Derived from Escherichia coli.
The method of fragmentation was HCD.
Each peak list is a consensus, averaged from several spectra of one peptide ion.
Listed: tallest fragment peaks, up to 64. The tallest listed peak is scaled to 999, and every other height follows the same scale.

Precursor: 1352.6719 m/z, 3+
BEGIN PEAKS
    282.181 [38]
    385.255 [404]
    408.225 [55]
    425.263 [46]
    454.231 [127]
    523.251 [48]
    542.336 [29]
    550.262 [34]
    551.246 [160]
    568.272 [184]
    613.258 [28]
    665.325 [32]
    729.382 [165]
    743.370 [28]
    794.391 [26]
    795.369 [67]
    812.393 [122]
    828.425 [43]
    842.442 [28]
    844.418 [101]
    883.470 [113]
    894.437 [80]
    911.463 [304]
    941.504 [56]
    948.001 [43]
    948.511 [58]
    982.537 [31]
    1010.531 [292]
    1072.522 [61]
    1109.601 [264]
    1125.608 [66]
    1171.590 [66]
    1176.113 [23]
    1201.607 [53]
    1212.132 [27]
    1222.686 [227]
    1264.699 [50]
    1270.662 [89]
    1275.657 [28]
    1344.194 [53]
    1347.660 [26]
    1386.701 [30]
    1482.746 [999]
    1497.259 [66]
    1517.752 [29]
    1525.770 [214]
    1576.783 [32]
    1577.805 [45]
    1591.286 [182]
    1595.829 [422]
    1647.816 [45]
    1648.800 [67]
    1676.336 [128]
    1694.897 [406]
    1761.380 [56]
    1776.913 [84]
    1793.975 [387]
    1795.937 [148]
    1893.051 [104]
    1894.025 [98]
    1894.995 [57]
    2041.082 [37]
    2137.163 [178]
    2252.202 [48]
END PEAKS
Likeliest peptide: SVNSM[Oxidation]GLGIMGGGSLEEALTELETGRADAVVVLENDLHR, highly likely, 90%
Modified residues: oxidation on M5 | Monoisotopic mass: 4054.9940 Da | Share of listed intensity explained: 11% | Bond coverage: 9 of 38 | From protein: NADH-quinone oxidoreductase subunit G (nuoG, P33602) | Location: 535-573 | Organism: Escherichia coli
Peak annotations:
m/z 425.263: y3
m/z 1264.699: y11
m/z 1275.657: y23++
m/z 1497.259: y28++
m/z 1525.770: y29++
m/z 1591.286: y30++
m/z 1647.816: y31++
m/z 1676.336: y32++
m/z 1761.380: y34++